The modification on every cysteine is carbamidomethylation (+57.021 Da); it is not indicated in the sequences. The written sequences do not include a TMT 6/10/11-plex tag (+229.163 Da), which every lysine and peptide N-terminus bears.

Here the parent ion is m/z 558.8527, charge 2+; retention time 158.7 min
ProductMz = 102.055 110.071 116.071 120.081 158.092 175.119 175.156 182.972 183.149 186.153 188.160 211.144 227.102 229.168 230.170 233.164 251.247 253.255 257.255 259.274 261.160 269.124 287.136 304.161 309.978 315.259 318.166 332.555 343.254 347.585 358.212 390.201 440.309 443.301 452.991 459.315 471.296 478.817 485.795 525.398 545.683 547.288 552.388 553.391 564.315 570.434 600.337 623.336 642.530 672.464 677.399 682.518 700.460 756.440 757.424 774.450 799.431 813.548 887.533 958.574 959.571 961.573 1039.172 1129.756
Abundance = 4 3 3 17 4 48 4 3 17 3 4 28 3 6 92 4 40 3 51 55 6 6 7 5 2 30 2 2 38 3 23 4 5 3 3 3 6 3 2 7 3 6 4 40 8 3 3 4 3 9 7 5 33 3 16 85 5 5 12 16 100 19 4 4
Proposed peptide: LPIFLER
Estimated probability: 98%
Chemical formula: C51[13C]4H90N11[15N]O12
Calculated mass: 1115.6906 Da
Intensity explained: 53%
Backbone bonds with an ion: 6 of 6
Stretches of unproven order: none
Matched peaks:
  175.119 y1 +R
  304.161 y2 +E
  564.315 y4 +FL
  677.399 y5 +I
  774.450 y6 +P
  343.254 b1 +L
  440.309 b2 +P
  553.391 b3 +I
  700.460 b4 +F
  813.548 b5 +L
  158.092 y1-NH3
  287.136 y2-NH3
  547.288 y4-NH3
  756.440 y6-H2O
  757.424 y6-NH3
  315.259 a1
  525.398 a3
  672.464 a4
  358.212 internal PIF
  390.201 internal FLE
  471.296 internal PIFL
  600.337 internal PIFLE
  102.055 imm(E)
  120.081 imm(F)
  230.170 whole tag

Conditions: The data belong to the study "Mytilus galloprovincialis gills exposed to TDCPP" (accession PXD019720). The sample material stems from Mytilus galloprovincialis. Sample conditions: run type: fraction series; material: gills; mixed conditions: control, solvent control (acetone) and TDCPP 10 µg/L at 7 and 28 days; extract: high pH reversed-phase peptide fraction; fraction: fraction 7. Proteins were digested with trypsin. The data come from LTQ Orbitrap Elite.